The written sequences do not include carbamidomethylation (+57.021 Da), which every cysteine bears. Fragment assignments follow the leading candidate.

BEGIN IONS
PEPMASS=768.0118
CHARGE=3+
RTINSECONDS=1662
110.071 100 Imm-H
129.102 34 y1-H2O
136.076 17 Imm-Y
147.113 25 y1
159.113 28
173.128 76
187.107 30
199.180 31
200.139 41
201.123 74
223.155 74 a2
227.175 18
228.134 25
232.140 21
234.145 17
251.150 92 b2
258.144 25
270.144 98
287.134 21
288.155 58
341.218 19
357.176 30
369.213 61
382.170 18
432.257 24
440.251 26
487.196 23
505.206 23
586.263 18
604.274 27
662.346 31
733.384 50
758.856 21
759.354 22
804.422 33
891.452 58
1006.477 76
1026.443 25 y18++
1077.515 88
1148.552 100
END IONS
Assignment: HLAADGNAEHCATLYEECLK 0.55 / MSTSFTMIGGEGPNSYRDHSK 0.10
Another sequence also explains some of the peaks.
Precursor neutral mass: 2301.014 Da

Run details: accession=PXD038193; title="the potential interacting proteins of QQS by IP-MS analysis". The specimen is from Arabidopsis thaliana. Conditions of this sample: material: anthers; time: flower stage 12-15; genotype: wild type; extract: anti-FLAG immunoprecipitation. Peptides were produced with trypsin as the protease. Setup: LTQ, HCD.